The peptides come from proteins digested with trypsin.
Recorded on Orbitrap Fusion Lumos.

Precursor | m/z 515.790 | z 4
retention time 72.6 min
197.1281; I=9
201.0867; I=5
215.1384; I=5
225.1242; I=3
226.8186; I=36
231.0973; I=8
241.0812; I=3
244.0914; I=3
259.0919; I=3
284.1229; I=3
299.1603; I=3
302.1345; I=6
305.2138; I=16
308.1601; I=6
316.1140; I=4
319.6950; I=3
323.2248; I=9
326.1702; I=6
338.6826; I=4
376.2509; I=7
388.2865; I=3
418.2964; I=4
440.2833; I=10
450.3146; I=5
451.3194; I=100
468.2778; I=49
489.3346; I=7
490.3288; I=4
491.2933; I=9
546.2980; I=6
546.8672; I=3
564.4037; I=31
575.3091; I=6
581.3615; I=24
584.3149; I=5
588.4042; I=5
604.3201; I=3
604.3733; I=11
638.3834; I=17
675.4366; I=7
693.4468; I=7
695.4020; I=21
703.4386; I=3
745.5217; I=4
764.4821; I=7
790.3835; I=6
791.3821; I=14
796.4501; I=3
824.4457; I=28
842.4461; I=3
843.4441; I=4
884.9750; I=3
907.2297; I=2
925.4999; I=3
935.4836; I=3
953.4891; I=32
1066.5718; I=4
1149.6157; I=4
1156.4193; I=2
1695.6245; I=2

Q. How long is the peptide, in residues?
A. 13 residues in total.

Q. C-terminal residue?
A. Lysine (K).

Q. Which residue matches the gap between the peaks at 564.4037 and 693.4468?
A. That is a gap of 129.0431, so it matches glutamate (E) (residue mass 129.0426).

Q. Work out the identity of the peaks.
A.
| m/z | ion |
|---|---|
| 451.3194 | y1 |
| 564.4037 | y2 |
| 693.4468 | y3 |
| 764.4821 | y4 |
| 468.2778 | b1 |
| 581.3615 | b2 |
| 638.3834 | b3 |
| 695.4020 | b4 |
| 824.4457 | b5 |
| 953.4891 | b6 |
| 1066.5718 | b7 |
| 675.4366 | y3-H2O |
| 935.4836 | b6-H2O |
| 1149.6157 | b8-H2O |
| 440.2833 | a1 |
| 796.4501 | a5 |
| 925.4999 | a6 |
| 197.1281 | internal LT-H2O |
| 201.0867 | internal EA |
| 215.1384 | internal LT |
| 231.0973 | internal TE |
| 241.0812 | internal EE-H2O |
| 244.0914 | internal GGE |
| 259.0919 | internal EE |
| 284.1229 | internal TEA-H2O |
| 302.1345 | internal TEA |
| 316.1140 | internal GEE |
| 305.2138 | tag ion |

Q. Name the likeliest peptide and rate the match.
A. {"(+304.21)-YLGGEELTEAEIK(+304.21)": "very high, 99%"}

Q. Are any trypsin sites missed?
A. No missed sites.